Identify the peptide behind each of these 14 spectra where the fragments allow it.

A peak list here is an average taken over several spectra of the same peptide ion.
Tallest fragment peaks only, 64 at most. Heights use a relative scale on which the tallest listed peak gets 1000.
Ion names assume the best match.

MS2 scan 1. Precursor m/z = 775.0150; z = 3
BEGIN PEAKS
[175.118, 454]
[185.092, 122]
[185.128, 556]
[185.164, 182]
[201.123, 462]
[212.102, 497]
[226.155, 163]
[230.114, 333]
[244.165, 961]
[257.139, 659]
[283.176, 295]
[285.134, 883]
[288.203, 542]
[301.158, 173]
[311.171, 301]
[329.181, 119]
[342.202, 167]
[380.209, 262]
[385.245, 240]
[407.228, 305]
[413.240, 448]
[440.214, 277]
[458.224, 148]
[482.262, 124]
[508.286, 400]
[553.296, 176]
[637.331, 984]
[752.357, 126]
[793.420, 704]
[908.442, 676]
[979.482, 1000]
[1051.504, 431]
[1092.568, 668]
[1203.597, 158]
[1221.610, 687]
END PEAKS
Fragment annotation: {"175.118": "y1", "288.203": "y2", "637.331": "y5", "752.357": "y6", "1051.504": "y9", "285.134": "b2", "380.209": "b3-18", "257.139": "a2"}
Assignment: HFLN(+0.98)MVC(+57.02)THMADLDYGELR - 0.90
Intensity explained: 30%
Source protein: Probable ATP-binding protein YbiT (ybiT, P0A9U3)
Protein positions: 213-231
Organism: Escherichia coli

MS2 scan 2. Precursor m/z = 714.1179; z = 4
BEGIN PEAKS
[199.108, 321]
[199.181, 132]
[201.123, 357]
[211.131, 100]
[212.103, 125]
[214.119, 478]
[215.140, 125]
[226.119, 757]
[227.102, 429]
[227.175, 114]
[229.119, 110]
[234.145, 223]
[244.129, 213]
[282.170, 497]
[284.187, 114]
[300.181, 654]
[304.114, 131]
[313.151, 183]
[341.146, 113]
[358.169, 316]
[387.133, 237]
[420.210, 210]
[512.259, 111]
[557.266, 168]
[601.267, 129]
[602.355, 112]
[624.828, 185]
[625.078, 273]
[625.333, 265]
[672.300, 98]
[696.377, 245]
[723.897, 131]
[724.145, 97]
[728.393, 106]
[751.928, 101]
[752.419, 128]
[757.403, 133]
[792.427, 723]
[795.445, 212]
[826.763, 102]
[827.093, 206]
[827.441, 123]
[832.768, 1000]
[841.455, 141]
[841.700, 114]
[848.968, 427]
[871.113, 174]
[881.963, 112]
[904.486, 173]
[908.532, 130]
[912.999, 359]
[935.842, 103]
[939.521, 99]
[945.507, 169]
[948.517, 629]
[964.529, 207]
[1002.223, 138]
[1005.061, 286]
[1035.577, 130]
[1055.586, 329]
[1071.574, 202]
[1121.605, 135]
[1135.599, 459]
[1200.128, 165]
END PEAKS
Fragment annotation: {"234.145": "y2", "420.210": "y4", "557.266": "y5", "728.393": "y12^2", "792.427": "y14^2", "848.968": "y15^2", "912.999": "y16^2", "948.517": "y17^2", "1005.061": "y18^2", "1055.586": "y19^2", "1135.599": "y20^2", "757.403": "y20^3", "1200.128": "y21^2", "832.768": "y22^3", "244.129": "b3", "358.169": "b4", "904.486": "y16-17^2", "226.119": "b3-18", "341.146": "b4-17", "199.108": "internal PE-28", "199.181": "internal LL-28", "212.103": "internal NP", "214.119": "internal VN", "215.140": "internal TL", "227.102": "internal PE", "227.175": "internal LL", "387.133": "internal PEC(+57.02)", "601.267": "internal PEC(+57.02)TL", "672.300": "internal PEC(+57.02)TLA"}
Assignment: GSVNPEC(+57.02)TLAQLGAAKMWRLLHGESK - 0.99
Intensity explained: 59%
Source protein: Isocitrate lyase (aceA, P0A9G6)
Protein positions: 37-62
Organism: Escherichia coli

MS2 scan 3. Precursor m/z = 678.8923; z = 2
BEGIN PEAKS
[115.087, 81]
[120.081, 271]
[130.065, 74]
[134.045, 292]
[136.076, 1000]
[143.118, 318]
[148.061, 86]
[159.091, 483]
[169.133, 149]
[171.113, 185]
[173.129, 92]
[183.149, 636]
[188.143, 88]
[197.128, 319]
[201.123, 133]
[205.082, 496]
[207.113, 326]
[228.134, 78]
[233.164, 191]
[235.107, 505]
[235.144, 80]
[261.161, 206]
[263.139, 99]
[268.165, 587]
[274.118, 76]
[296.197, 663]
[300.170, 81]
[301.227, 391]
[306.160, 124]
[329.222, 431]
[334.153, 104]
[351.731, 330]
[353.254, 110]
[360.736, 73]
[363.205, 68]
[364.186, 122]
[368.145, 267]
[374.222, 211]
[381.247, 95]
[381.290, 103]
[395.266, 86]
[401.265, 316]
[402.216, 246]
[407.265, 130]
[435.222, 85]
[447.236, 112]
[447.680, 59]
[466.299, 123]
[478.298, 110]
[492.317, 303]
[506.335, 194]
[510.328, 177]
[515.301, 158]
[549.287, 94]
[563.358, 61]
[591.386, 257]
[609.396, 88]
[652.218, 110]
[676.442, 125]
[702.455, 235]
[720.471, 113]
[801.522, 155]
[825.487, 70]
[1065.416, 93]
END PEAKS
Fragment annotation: {"134.045": "y1", "205.082": "y2", "368.145": "y3", "171.113": "b2", "268.165": "b3", "381.247": "b4", "478.298": "b5", "676.442": "b7", "143.118": "a2", "353.254": "a4", "296.197": "internal PVV", "364.186": "internal TVY", "407.265": "internal PIPV", "435.222": "internal TVYA", "506.335": "internal PIPVV", "510.328": "internal PVVIT", "609.396": "internal PVVITV", "136.076": "Imm-Y"}
Assignment: GLPIPVVITVYAD - 0.99
Intensity explained: 37%
Source protein: Large ribosomal subunit protein uL11 (rplK, P0A7J7)
Protein positions: 52-64
Organism: Escherichia coli

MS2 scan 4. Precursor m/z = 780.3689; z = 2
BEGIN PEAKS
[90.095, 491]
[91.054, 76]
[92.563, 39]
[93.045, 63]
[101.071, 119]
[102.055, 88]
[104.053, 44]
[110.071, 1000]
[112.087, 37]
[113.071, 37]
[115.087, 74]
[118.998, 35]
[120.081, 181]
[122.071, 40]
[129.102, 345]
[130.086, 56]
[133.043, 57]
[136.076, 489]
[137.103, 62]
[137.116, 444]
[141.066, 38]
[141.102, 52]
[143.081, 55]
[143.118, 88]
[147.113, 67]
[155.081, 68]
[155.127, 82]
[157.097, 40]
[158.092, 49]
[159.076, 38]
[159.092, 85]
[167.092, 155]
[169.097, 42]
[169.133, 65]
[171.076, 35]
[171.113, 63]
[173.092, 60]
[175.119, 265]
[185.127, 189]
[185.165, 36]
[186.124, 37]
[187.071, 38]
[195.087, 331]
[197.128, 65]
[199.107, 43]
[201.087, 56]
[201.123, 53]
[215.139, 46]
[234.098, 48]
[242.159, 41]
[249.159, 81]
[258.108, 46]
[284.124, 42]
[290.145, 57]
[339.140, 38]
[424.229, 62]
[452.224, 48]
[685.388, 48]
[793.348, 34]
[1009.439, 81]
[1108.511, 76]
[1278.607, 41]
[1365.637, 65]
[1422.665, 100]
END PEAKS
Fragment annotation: {"175.119": "y1", "290.145": "y2", "793.348": "y6", "1009.439": "y8", "1108.511": "y9", "1278.607": "y11", "1365.637": "y12", "1422.665": "y13", "195.087": "b2", "339.140": "b4", "452.224": "b5", "158.092": "y1-17", "167.092": "a2", "424.229": "a5", "102.055": "Imm-E", "110.071": "Imm-H", "112.087": "Imm-R-17", "133.043": "Imm-C(cam)"}
Assignment: HGSGIVCLC(+57.02)ITEDR - 0.99
Intensity explained: 37%
Source protein: 3,4-dihydroxy-2-butanone 4-phosphate synthase (ribB, P0A7J0)
Protein positions: 61-74
Organism: Escherichia coli

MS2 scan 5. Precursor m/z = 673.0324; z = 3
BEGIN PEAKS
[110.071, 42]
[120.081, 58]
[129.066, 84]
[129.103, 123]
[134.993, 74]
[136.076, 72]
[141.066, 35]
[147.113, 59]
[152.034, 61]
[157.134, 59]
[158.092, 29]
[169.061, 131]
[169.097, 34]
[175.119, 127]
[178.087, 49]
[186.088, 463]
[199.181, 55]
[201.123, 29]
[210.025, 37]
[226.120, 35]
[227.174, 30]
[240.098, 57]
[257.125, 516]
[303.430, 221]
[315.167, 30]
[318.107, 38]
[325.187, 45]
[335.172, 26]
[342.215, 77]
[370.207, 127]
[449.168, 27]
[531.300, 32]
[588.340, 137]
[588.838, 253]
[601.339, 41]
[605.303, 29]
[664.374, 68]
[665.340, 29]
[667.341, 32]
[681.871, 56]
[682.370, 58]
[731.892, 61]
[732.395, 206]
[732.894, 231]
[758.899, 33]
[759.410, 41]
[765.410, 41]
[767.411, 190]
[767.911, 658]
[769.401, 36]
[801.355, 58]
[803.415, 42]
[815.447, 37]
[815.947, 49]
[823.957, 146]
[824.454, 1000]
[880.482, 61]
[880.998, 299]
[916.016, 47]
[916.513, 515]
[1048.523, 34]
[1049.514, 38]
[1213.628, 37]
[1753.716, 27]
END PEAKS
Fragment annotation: {"175.119": "y1", "531.300": "y5", "765.410": "y7", "588.838": "y11^2", "681.871": "y13^2", "732.395": "y14^2", "767.911": "y15^2", "824.454": "y16^2", "880.998": "y17^2", "916.513": "y18^2", "186.088": "b2", "257.125": "b3", "370.207": "b4", "342.215": "y3-17", "758.899": "y15-18^2", "759.410": "y15-17^2", "815.447": "y16-18^2", "815.947": "y16-17^2", "169.061": "b2-17", "240.098": "b3-17", "880.482": "b10-18", "158.092": "a2", "129.066": "internal AG", "199.181": "internal II-28", "227.174": "internal II", "136.076": "Imm-Y", "682.370": "y13^2+i", "732.894": "y14^2+i"}
Assignment: GQAIIATADGRVVYAGN(+0.98)ALR - 0.99
Intensity explained: 71%
Source protein: Murein hydrolase activator NlpD (nlpD, P0ADA3)
Protein positions: 289-308
Organism: Escherichia coli

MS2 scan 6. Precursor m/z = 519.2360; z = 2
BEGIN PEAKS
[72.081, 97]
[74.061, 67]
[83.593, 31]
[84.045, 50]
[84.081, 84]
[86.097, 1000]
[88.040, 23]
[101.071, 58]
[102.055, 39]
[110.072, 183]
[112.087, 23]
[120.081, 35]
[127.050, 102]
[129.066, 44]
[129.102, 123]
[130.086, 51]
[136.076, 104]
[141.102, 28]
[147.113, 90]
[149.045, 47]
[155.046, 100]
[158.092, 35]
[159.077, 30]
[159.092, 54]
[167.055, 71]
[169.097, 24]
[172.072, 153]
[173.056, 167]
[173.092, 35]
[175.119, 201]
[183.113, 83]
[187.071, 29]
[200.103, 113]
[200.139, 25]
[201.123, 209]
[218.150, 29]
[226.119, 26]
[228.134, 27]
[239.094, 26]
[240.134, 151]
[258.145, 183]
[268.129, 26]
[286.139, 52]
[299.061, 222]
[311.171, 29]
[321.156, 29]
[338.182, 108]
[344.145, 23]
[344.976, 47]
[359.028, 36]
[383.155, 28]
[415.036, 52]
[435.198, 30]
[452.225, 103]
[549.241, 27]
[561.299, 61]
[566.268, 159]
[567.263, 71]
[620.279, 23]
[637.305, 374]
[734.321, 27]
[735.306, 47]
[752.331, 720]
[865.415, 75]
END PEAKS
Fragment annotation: {"175.119": "y1", "338.182": "y2", "452.225": "y3", "566.268": "y4", "637.305": "y5", "752.331": "y6", "865.415": "y7", "173.056": "b2", "286.139": "b3", "158.092": "y1-17", "321.156": "y2-17", "435.198": "y3-17", "549.241": "y4-17", "620.279": "y5-17", "734.321": "y6-18", "735.306": "y6-17", "155.046": "b2-18", "268.129": "b3-18", "383.155": "b4-18", "258.145": "a3", "159.077": "internal DA-28", "187.071": "internal DA", "344.145": "internal N(+0.98)LD", "86.097": "Imm-L/I", "88.040": "Imm-D", "112.087": "Imm-R-17", "136.076": "Imm-Y", "567.263": "y4+i"}
Assignment: GN(+0.98)LDANNYR - 0.99
Intensity explained: 59%
Source protein: 5-methyltetrahydropteroyltriglutamate--homocysteine methyltransferase (metE, P25665)
Protein positions: 450-458
Organism: Escherichia coli

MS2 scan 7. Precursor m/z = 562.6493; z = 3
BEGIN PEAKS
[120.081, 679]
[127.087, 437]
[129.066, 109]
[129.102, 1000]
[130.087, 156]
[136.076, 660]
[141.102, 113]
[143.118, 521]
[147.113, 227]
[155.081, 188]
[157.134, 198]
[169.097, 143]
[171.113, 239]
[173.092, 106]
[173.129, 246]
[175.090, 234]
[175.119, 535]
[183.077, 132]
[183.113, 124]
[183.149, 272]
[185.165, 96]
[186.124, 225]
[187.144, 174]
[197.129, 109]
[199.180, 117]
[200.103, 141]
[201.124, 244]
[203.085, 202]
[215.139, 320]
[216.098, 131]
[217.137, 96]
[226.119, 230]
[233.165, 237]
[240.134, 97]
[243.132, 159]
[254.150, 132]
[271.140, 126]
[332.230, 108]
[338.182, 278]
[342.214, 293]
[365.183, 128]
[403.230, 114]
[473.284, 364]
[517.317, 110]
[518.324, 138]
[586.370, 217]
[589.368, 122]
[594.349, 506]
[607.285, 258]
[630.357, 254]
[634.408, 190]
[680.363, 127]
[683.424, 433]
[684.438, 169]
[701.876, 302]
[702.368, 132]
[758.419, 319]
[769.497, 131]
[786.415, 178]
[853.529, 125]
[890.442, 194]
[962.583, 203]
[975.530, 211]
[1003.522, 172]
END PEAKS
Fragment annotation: {"175.119": "y1", "473.284": "y4", "586.370": "y5", "683.424": "y6", "342.214": "y6^2", "853.529": "y8", "701.876": "y12^2", "758.419": "y13^2", "171.113": "b2", "890.442": "b8", "1003.522": "b9", "143.118": "a2", "975.530": "a9", "136.076": "Imm-Y", "684.438": "y6+i", "702.368": "y12^2+i"}
Assignment: GIIYDRN(+0.98)GIPLALNR - 0.99
Intensity explained: 33%
Source protein: Peptidoglycan D,D-transpeptidase MrdA (mrdA, P0AD65)
Protein positions: 69-83
Organism: Escherichia coli

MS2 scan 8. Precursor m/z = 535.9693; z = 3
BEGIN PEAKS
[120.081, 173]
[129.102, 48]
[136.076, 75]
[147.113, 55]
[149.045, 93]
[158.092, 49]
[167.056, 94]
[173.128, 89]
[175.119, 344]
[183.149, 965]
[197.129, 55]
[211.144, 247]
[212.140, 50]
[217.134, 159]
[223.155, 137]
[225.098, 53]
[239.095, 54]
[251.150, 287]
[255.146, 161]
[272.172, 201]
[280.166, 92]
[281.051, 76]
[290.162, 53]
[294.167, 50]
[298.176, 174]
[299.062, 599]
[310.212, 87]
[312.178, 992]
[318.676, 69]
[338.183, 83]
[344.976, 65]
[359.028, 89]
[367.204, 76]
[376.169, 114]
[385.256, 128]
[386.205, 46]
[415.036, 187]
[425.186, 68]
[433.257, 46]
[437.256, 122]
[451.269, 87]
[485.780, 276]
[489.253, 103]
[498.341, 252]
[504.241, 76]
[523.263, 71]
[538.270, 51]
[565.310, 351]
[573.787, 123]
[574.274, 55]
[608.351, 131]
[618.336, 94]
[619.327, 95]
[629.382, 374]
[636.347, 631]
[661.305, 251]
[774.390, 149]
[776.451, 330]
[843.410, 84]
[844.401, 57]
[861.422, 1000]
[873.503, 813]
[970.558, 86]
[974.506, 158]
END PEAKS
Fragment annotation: {"175.119": "y1", "272.172": "y2", "385.256": "y3", "498.341": "y4", "629.382": "y5", "776.451": "y6", "873.503": "y7", "437.256": "y7^2", "970.558": "y8", "485.780": "y8^2", "251.150": "b2", "338.183": "b3", "451.269": "b4", "565.310": "b5", "636.347": "b6", "318.676": "b6^2", "367.204": "b7^2", "158.092": "y1-17", "255.146": "y2-17", "433.257": "b4-18", "217.134": "b4-18^2", "618.336": "b6-18", "619.327": "b6-17", "223.155": "a2", "608.351": "a6", "183.149": "internal IP-28", "211.144": "internal IP", "376.169": "internal PFM", "386.205": "internal SLNA", "489.253": "internal PFML", "120.081": "Imm-F"}
Assignment: HLSLNAPPFMLIPR - 0.99
Intensity explained: 57%

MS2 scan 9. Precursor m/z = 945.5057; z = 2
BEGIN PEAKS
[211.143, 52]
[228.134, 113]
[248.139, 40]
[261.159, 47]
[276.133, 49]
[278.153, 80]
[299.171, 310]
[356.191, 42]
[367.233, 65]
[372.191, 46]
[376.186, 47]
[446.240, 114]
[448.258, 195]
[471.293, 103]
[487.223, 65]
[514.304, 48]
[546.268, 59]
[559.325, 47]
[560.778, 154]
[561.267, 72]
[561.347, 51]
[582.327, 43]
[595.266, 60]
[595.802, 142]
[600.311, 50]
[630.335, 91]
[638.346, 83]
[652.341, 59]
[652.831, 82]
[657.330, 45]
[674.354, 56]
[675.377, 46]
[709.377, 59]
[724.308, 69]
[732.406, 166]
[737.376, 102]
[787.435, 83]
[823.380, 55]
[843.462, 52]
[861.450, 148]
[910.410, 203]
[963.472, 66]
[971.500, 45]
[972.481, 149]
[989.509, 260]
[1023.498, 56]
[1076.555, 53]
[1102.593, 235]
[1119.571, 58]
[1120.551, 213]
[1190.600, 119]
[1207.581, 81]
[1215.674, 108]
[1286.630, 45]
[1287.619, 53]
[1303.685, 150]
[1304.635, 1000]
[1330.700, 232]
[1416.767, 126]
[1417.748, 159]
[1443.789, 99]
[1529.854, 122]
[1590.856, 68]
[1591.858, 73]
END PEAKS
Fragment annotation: {"278.153": "y2", "448.258": "y4", "561.347": "y5", "732.406": "y7", "861.450": "y8", "989.509": "y9", "1102.593": "y10", "1330.700": "y12", "1443.789": "y13", "1590.856": "y14", "971.500": "y9-18", "972.481": "y9-17", "657.330": "b6-18", "376.186": "internal FLD", "1591.858": "y14+i"}
Assignment: GLQ(+0.98)FLDLIQEGNIGLMK - 0.99
Intensity explained: 27%
Source protein: RNA polymerase sigma factor RpoD (rpoD, P00579)
Protein positions: 398-414
Organism: Escherichia coli

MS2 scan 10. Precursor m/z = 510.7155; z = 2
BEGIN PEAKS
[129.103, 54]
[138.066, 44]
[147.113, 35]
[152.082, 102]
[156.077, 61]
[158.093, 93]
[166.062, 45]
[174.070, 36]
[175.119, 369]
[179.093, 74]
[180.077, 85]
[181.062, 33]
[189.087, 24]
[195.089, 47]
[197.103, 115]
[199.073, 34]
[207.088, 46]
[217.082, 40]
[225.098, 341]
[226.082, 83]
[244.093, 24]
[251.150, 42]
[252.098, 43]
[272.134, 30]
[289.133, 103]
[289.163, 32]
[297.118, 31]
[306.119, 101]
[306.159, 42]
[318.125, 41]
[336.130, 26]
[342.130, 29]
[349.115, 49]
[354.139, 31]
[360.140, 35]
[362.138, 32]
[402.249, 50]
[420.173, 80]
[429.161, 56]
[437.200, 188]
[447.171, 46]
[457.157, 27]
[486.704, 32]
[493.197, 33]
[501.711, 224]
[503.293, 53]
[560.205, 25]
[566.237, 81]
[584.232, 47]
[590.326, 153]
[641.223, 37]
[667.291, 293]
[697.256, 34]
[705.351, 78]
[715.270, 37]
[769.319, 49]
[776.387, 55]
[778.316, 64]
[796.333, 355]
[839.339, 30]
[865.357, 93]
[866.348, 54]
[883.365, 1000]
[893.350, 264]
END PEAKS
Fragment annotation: {"175.119": "y1", "306.159": "y2", "437.200": "y3", "566.237": "y4", "667.291": "y5", "796.333": "y6", "883.365": "y7", "225.098": "b2", "354.139": "b3", "584.232": "b5", "715.270": "b6", "158.093": "y1-17", "289.133": "y2-17", "420.173": "y3-17", "778.316": "y6-18", "865.357": "y7-18", "207.088": "b2-18", "336.130": "b3-18", "697.256": "b6-18", "197.103": "a2", "501.711": "parent-18^2", "189.087": "internal SE-28", "199.073": "internal SE-18", "217.082": "internal SE", "318.125": "internal SET", "342.130": "internal ETE-18", "360.140": "internal ETE", "362.138": "internal TEM", "447.171": "internal SETE", "866.348": "y7-18+i"}
Assignment: HSETEMMR - 0.99
Intensity explained: 67%
Source protein: Glycine dehydrogenase (decarboxylating) (gcvP, P33195)
Protein positions: 483-490
Organism: Escherichia coli

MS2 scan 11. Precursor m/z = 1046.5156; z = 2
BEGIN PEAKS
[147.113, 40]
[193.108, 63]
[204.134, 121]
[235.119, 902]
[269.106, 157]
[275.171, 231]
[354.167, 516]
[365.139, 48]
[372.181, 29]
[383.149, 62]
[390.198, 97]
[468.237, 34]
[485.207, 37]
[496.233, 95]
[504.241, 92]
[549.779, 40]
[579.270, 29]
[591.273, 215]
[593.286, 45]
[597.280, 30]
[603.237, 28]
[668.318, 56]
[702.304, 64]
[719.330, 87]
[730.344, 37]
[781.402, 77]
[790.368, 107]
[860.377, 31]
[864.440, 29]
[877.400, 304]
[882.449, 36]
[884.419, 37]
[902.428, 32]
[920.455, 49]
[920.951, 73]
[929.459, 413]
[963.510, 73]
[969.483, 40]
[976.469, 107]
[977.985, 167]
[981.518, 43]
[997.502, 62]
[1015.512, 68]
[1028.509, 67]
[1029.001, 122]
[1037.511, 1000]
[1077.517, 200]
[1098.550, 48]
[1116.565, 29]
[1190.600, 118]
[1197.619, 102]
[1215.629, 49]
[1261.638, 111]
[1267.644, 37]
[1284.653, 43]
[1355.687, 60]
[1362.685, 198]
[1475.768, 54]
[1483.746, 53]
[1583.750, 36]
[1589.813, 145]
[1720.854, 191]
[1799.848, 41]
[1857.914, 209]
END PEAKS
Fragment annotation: {"147.113": "y1", "204.134": "y2", "275.171": "y3", "390.198": "y4", "504.241": "y5", "591.273": "y6", "719.330": "y7", "790.368": "y8", "877.400": "y9", "976.469": "y10", "1077.517": "y11", "1190.600": "y12", "1261.638": "y13", "1362.685": "y14", "1475.768": "y15", "1589.813": "y16", "1720.854": "y17", "1857.914": "y18", "929.459": "y18^2", "977.985": "y19^2", "235.119": "b2", "372.181": "b3", "730.344": "b6", "902.428": "b8", "1015.512": "b9", "1116.565": "b10", "1215.629": "b11", "702.304": "y7-17", "860.377": "y9-17", "920.455": "y18-18^2", "920.951": "y18-17^2", "354.167": "b3-18", "485.207": "b4-18", "884.419": "b8-18", "997.502": "b9-18", "1098.550": "b10-18", "549.779": "b10-18^2", "1197.619": "b11-18", "1284.653": "b12-18", "1355.687": "b13-18", "1483.746": "b14-18", "1799.848": "b17-18", "1037.511": "parent-18^2", "269.106": "internal HM", "383.149": "internal HMN", "496.233": "internal HMNI", "593.286": "internal PHMNI"}
Assignment: HPHMNITALTVSAQSNDAGK - 0.99
Intensity explained: 89%
Source protein: N-acetyl-gamma-glutamyl-phosphate reductase (argC, P11446)
Protein positions: 24-43
Organism: Escherichia coli

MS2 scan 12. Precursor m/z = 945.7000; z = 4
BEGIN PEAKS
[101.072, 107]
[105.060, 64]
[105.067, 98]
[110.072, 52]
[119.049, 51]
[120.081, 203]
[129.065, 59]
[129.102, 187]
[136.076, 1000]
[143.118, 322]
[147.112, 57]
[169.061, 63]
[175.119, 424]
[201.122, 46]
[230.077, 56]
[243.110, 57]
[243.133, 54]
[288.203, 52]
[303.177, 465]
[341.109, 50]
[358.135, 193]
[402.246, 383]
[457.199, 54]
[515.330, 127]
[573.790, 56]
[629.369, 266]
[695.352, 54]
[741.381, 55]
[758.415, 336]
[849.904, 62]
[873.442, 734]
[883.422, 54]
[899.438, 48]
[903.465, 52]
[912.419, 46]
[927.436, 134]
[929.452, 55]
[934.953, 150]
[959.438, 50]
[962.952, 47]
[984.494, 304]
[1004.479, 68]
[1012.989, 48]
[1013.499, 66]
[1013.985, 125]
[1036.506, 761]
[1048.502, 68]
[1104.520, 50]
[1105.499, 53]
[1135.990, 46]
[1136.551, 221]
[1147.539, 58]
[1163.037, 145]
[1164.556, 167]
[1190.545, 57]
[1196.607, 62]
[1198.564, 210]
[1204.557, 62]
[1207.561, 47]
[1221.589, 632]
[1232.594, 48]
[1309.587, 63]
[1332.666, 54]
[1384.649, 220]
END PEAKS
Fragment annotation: {"175.119": "y1", "303.177": "y2", "402.246": "y3", "515.330": "y4", "629.369": "y5", "758.415": "y6", "873.442": "y7", "1036.506": "y8", "1164.556": "y9", "1221.589": "y10", "1384.649": "y11", "1136.551": "b11", "849.904": "b16^2", "899.438": "b17^2", "934.953": "b18^2", "984.494": "b19^2", "1012.989": "b20^2", "1048.502": "b21^2", "1163.037": "b23^2", "1198.564": "b24^2", "741.381": "y6-17", "1147.539": "y9-17", "573.790": "y9-18^2", "1204.557": "y10-17", "1004.479": "b20-17^2", "143.118": "a2", "129.065": "internal GA", "230.077": "internal ND", "243.110": "internal GAN", "243.133": "internal LE", "358.135": "internal GAND", "101.072": "Imm-Q", "110.072": "Imm-H", "120.081": "Imm-F", "136.076": "Imm-Y", "1013.499": "b20^2+i", "1013.985": "b20^2+2i"}
Assignment: GLETALEGHEVGDKFDVAVGANDAYGQYDENLVQR - 0.99
Intensity explained: 83%
Source protein: FKBP-type peptidyl-prolyl cis-trans isomerase SlyD (slyD, P0A9K9)
Protein positions: 44-78
Organism: Escherichia coli

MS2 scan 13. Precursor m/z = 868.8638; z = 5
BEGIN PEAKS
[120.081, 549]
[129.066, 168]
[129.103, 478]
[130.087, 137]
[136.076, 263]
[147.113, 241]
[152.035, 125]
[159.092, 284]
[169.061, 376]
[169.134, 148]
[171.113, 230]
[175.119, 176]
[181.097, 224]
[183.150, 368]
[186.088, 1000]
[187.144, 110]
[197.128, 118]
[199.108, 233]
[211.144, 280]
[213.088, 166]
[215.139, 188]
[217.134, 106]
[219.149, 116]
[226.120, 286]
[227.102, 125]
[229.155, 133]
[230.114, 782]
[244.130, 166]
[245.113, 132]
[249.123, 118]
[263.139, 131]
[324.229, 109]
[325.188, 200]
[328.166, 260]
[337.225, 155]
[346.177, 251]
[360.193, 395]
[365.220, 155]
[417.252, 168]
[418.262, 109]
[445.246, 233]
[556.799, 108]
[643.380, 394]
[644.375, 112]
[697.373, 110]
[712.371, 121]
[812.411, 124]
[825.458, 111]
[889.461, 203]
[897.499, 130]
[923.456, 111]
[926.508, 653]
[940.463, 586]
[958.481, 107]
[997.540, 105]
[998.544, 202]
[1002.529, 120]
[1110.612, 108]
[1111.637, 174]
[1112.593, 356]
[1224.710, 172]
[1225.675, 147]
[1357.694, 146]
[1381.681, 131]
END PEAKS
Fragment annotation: {"147.113": "y1", "418.262": "y4", "643.380": "y6", "926.508": "y8", "1357.694": "y12", "186.088": "b2", "129.103": "y1-18", "130.087": "y1-17", "812.411": "y7-17", "169.061": "b2-17", "825.458": "b8-17", "328.166": "internal PTF-18", "346.177": "internal PTF", "445.246": "internal PTFV", "120.081": "Imm-F", "136.076": "Imm-Y", "159.092": "Imm-W", "644.375": "y6+i"}
Assignment: GQLPTFVVGLAPQHPQYAAMHESLLALLSDTKPWPQLTGK - 0.60

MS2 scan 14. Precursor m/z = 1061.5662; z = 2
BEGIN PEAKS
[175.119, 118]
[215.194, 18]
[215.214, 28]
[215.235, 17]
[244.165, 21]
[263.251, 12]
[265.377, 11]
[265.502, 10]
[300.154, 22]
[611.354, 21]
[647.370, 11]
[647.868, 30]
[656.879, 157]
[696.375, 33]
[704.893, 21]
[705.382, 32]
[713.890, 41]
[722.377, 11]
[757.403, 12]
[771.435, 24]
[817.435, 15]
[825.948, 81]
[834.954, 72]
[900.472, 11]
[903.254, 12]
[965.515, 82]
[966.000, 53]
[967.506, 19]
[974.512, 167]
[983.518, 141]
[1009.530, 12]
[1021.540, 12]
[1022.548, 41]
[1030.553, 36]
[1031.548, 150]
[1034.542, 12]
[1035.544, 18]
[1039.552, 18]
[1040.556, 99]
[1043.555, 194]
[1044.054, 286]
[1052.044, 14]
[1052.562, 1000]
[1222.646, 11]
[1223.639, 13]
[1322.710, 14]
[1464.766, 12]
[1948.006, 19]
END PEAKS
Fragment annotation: {"175.119": "y1", "771.435": "y7", "900.472": "y8", "713.890": "y12^2", "834.954": "y14^2", "1222.646": "b11", "1464.766": "b13", "1948.006": "b18", "974.512": "b18^2", "647.370": "y11-18^2", "647.868": "y11-17^2", "704.893": "y12-18^2", "705.382": "y12-17^2", "825.948": "y14-18^2", "965.515": "b18-18^2", "966.000": "b18-17^2", "1052.562": "parent-18^2", "300.154": "internal ADL", "1223.639": "b11+i"}
Assignment: GIPADLEDRRVEITGPVER - 0.90
Intensity explained: 56%
Source protein: Malate synthase A (aceB, P08997)
Protein positions: 82-100
Organism: Escherichia coli

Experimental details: This sample is of Escherichia coli origin. Ions fragmented via HCD.